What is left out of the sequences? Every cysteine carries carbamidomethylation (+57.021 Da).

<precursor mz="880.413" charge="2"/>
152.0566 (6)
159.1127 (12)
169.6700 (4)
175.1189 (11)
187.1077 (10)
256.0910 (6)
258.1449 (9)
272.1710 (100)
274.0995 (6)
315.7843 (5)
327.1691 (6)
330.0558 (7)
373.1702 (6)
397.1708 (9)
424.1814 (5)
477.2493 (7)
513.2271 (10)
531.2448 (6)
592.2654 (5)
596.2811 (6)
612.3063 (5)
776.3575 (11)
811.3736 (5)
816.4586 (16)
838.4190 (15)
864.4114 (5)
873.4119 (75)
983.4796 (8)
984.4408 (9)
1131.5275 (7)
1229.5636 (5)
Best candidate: SVADSAVEQPPSDQAMK
Assignment confidence: secure, 99%
Modified residues: none
Monoisotopic mass: 1758.8094 Da
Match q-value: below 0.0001
Protein match: DUF1254 domain-containing protein (Rmet_4566, Q1LEJ8)
Protein positions: 28-44
Neutral mass: 1758.811 Da
Stretches of unproven order: S1-V2, S5-A6, V7-Q9, P11-S12, Q14-K17
Peak identities: 873.4119 -> y8 | 159.1127 -> a2 | 776.3575 -> y7 | 513.2271 -> b6-H2O | 187.1077 -> b2 | 258.1449 -> b3 | 984.4408 -> y9-NH3 | 397.1708 -> internal PPSD | 477.2493 -> y4 | 531.2448 -> b6 | 373.1702 -> b4 | 612.3063 -> b7-H2O | 1229.5636 -> y11 | 592.2654 -> y5

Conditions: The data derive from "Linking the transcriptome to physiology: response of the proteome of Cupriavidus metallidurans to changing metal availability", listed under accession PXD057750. The sample was taken from Cupriavidus metallidurans CH34. Conditions of this sample: medium: Tris-buffered mineral salt medium with sodium gluconate. Protein cleavage by trypsin. Instrument and fragmentation method: Orbitrap Exploris 480, HCD.